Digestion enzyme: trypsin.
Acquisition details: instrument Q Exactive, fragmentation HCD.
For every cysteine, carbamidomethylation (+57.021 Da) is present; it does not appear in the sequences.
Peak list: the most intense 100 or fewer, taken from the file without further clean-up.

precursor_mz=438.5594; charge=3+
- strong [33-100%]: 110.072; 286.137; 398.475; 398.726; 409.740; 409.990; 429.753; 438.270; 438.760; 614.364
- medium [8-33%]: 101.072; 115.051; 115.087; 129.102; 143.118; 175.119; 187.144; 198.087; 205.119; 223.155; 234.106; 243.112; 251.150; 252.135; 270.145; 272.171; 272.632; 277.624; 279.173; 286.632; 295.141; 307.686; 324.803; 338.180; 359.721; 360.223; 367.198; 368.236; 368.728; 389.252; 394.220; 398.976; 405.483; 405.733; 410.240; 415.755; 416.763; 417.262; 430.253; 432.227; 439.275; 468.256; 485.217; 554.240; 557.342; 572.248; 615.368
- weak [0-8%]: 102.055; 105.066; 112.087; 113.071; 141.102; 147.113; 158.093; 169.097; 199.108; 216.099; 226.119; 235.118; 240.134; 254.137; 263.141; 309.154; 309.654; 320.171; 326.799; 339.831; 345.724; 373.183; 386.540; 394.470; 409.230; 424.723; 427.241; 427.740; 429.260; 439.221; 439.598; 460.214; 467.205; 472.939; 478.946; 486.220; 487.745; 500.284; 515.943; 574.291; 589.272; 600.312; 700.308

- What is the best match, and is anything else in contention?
  HLSM(+15.99)SQPQK(+114.04)K, 98%

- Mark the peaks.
  101.072 is Imm-Q; 110.072 is Imm-H; 129.102 is y1-H2O; 147.113 is y1; 223.155 is a2; 234.106 is b4-H2O++; 243.112 is b4++; 251.150 is b2; 277.624 is b5-H2O++; 286.632 is b5++; 307.686 is y4++; 320.171 is b3-H2O; 338.180 is b3; 389.252 is y2; 467.205 is b4-H2O; 468.256 is internal PQK(+114.04); 485.217 is b4; 486.220 is b4 M+1; 500.284 is y3-NH3; 554.240 is b5-H2O; 572.248 is b5; 614.364 is y4; 615.368 is y4 M+1; 700.308 is b6